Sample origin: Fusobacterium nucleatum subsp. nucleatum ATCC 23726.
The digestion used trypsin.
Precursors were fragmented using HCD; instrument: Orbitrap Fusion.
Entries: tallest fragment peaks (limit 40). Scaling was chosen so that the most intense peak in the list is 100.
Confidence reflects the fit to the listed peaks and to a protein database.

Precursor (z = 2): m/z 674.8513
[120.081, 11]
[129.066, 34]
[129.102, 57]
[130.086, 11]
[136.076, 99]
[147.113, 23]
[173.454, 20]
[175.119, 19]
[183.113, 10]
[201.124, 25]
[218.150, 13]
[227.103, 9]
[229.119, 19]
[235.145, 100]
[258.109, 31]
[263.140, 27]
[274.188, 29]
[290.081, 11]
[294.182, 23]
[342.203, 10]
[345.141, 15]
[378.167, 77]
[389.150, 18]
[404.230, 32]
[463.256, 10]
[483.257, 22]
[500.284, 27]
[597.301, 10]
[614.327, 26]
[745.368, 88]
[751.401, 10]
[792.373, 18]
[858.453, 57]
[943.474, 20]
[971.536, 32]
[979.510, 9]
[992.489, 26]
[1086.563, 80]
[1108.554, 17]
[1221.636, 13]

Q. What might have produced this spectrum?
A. YVDLIMNPEVR [99%]

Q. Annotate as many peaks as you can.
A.
m/z 136.076: imm(Y)
m/z 175.119: y1
m/z 201.124: internal DL-CO
m/z 227.103: internal PE
m/z 229.119: internal DL
m/z 235.145: a2
m/z 263.140: b2
m/z 274.188: y2
m/z 342.203: internal DLI
m/z 378.167: b3
m/z 483.257: y4-NH3
m/z 500.284: y4
m/z 597.301: y5-NH3
m/z 614.327: y5
m/z 745.368: y6
m/z 858.453: y7
m/z 971.536: y8
m/z 1086.563: y9
Probably co-isolated: GAEVSLC(cam)EVWAK, charge 2, m/z 674.83; its peaks: b2 129.066, y1 147.113, y2 218.150, b3 258.109, y3 404.230, y6 792.373, y8 992.489